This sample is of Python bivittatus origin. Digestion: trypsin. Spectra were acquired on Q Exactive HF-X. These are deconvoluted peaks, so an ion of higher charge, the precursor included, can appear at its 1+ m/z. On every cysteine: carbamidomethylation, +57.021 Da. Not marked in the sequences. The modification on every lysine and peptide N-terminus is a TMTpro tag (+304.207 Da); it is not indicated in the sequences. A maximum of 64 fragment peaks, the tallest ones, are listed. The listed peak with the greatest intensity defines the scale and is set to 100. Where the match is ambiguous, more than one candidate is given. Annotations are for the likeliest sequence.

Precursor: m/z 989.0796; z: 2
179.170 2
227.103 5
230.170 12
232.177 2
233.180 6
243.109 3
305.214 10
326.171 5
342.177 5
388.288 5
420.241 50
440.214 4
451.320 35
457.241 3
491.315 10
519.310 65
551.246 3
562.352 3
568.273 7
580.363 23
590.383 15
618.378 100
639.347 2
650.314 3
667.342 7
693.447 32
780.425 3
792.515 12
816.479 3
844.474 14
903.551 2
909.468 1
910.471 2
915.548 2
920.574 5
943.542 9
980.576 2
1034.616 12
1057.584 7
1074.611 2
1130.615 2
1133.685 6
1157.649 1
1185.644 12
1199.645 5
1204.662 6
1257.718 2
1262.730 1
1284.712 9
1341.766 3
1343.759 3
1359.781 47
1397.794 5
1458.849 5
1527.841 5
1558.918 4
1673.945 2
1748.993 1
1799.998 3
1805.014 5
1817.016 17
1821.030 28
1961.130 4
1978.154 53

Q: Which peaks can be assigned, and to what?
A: y1 +K 451.320, y2 +E 580.363, y3 +L 693.447, y4 +V 792.515, y5 +Q 920.574, y6 +N 1034.616, y7 +V 1133.685, y8 +E 1262.730, y9 +P 1359.781, y10 +V 1458.849, b1 +D 420.241, b2 +V 519.310, b3 +V 618.378, b5 +PE 844.474, b6 +V 943.542, b7 +N 1057.584, b8 +Q 1185.644, b9 +V 1284.712, b10 +L 1397.794, y2-18 562.352, y5-17 903.551, y9-18 1341.766, a2 491.315, a3 590.383, a5 816.479, a6 915.548, a8 1157.649, int PE 227.103, int NQ 243.109, int VPE 326.171, int VNQ 342.177, int PEVN 440.214, int PEVNQ 568.273, int PEVNQV 667.342, whole tag 305.214

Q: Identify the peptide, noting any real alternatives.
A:
  DVVPEVNQVLEK [99%]

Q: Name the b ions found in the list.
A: b1, b2, b3, b5, b6, b7, b8, b9 and b10.

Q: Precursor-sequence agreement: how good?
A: Theoretical m/z 989.0792; mass error +0.4 ppm.